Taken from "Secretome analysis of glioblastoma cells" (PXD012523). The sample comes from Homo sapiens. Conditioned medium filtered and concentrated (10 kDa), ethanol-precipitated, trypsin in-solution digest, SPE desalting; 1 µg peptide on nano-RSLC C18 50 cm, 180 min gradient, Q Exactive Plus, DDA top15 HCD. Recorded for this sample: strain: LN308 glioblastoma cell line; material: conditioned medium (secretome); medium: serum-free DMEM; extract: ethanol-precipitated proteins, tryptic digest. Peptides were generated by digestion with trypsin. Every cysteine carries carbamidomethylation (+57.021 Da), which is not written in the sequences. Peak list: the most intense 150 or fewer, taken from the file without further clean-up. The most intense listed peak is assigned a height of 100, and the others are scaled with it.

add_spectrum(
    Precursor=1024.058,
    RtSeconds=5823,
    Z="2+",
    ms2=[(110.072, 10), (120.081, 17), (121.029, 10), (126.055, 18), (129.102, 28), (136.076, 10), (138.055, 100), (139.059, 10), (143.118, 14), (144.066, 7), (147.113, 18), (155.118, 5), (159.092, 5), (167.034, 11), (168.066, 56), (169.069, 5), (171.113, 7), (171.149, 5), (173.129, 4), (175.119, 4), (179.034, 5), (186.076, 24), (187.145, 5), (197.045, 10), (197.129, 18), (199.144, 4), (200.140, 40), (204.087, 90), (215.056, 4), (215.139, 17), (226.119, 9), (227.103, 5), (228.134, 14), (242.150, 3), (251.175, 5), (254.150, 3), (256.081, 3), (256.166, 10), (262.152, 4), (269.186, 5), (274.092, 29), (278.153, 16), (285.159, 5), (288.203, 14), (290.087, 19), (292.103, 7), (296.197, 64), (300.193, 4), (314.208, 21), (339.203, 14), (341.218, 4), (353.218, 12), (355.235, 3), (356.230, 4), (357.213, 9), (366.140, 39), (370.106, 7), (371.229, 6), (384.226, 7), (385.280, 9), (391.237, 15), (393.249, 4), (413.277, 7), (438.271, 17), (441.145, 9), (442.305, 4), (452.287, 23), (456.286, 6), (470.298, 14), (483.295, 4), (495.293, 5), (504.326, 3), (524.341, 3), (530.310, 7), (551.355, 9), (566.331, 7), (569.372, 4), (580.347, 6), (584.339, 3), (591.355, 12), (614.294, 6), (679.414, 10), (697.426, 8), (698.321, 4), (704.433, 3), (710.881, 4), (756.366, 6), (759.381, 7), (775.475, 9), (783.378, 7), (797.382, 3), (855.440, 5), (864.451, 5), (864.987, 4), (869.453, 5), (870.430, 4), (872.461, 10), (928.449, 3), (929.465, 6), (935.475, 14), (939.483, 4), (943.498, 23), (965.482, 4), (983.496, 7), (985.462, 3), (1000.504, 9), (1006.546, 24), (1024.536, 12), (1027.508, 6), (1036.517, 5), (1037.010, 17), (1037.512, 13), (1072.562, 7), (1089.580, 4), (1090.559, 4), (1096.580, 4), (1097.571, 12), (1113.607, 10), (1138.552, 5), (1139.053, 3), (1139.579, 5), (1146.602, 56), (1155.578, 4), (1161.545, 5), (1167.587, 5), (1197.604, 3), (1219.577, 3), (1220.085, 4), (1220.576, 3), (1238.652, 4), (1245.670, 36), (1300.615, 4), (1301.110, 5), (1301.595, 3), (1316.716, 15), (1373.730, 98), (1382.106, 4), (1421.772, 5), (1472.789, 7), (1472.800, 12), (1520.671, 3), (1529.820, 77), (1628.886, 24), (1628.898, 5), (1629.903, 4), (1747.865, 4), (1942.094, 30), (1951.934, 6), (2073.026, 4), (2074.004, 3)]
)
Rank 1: no reliable match
Measured neutral mass: 2046.101 Da